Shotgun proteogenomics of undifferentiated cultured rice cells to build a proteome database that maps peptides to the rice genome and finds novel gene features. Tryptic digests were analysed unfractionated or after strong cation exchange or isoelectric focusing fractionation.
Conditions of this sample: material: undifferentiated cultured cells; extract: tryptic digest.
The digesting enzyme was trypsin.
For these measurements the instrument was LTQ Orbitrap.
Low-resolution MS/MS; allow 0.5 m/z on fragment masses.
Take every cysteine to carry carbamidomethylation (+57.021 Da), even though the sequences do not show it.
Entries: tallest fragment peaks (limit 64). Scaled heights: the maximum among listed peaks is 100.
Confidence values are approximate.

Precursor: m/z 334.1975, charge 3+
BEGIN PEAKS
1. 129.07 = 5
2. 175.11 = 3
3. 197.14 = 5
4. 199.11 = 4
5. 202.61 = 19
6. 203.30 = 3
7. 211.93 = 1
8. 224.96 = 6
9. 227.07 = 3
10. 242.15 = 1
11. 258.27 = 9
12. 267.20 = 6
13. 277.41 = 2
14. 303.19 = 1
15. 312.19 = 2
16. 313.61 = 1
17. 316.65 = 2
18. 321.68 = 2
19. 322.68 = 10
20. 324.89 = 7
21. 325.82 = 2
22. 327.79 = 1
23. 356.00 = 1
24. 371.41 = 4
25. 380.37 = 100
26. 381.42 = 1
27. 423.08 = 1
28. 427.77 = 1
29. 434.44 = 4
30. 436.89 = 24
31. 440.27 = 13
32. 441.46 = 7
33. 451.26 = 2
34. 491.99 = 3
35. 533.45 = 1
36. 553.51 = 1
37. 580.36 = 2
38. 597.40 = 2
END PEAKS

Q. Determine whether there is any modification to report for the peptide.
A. No, nothing to report.

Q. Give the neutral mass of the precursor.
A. (m/z − 1.00728) × 3 = 999.571 Da.

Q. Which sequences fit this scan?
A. KIPEETKR
Confidence in the match: 99%

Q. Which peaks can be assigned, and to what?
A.
175.11	y1
202.61	y3++
267.20	y4++
380.37	y6++
436.89	y7++
258.27	y4-H2O++
322.68	y5-H2O++
440.27	a4

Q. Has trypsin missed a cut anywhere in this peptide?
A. Cleavage did not occur after K1 and K7; the total is 2.